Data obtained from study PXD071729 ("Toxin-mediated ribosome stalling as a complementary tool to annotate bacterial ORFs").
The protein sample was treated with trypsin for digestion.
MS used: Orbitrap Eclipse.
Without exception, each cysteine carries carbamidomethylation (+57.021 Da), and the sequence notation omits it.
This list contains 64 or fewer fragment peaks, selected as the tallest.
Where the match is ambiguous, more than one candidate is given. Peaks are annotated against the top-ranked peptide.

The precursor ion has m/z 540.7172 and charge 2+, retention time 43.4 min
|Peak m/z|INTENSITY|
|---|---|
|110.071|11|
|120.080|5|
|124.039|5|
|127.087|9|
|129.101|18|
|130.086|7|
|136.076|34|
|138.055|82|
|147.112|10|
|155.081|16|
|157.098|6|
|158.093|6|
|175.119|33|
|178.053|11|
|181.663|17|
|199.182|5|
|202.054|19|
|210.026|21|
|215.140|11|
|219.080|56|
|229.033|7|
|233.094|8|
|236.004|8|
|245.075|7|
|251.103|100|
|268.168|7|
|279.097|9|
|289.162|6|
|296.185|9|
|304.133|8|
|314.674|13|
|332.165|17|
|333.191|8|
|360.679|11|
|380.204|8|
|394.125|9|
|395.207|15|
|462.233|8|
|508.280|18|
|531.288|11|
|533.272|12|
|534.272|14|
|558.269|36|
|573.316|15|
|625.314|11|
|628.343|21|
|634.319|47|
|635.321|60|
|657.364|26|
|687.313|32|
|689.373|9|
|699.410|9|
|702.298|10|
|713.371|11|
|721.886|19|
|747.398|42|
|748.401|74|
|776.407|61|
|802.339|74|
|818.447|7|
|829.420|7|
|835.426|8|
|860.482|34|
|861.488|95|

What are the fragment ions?
175.119 is y1 +R, 395.207 is y3 +GY, 558.269 is y4 +Y, 687.313 is y5 +E, 802.339 is y6 +D, 279.097 is b2 +DY, 394.125 is b3 +D, 158.093 is y1-NH3, 251.103 is a2, 136.076 is imm Y

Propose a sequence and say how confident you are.
DYDEYGYR
Certainty: 99%
Could also be: none in contention
Likely also present: AM(+15.99)ILTAEGTR [z=2] - 219.080 is b2, 332.165 is b3, 333.191 is y3, 462.233 is y4, 533.272 is y5, 634.319 is y6, 747.398 is y7, 860.482 is y8